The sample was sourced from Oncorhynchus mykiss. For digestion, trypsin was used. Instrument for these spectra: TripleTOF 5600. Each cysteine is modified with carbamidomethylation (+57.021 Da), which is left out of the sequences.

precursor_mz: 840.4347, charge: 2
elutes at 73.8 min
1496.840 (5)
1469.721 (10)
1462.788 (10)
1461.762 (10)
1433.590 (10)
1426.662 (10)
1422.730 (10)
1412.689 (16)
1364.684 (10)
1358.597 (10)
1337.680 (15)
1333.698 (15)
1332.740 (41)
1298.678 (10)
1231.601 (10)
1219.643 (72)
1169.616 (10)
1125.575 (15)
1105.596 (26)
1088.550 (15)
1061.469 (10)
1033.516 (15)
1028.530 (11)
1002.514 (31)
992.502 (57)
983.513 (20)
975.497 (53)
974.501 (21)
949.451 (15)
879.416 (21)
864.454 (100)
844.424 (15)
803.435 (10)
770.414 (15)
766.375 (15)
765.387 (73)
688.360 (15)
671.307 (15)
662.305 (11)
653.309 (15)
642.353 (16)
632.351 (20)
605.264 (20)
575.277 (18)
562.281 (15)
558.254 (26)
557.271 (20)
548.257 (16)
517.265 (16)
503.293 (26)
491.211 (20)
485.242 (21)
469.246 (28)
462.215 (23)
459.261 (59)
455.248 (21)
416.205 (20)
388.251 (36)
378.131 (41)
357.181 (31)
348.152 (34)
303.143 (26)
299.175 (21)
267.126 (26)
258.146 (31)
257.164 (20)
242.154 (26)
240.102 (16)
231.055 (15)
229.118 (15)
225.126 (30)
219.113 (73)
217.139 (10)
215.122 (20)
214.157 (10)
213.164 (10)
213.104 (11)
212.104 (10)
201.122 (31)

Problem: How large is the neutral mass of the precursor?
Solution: Computed: 1678.855 Da. Method: (m/z − 1.00728) × 2.

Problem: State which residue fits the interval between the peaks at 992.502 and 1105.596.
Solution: The separation is 113.094, consistent with leucine or isoleucine (L/I) at residue mass 113.084.

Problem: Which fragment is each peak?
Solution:
388.251 y3
765.387 y6
864.454 y7
992.502 y8
1105.596 y9
1219.643 y10
1332.740 y11
1461.762 y12
219.113 b2
348.152 b3
575.277 b5
688.360 b6
258.146 y2-17
974.501 y8-18
975.497 y8-17
1088.550 y9-17
557.271 b5-18
558.254 b5-17
201.122 internal-DL-28
229.118 internal-DL
378.131 internal-FDD
491.211 internal-FDDL

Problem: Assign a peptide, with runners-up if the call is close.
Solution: {"AFELNIQVFDDLQK": 0.99}

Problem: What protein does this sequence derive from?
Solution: heme oxygenase (biliverdin-producing) (A0A8L0DTQ1), residues 219 to 232 (other genes whose proteins hold it: 3).

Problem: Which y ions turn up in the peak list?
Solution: y3, y6, y7, y8, y9, y10, y11 and y12.

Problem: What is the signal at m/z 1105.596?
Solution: The peak at m/z 1105.596 is y9: the last 9 residues (IQVFDDLQK), charge 1+.

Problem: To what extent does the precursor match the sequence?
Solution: Compared with the calculated m/z (840.4356), the error amounts to -1.1 ppm.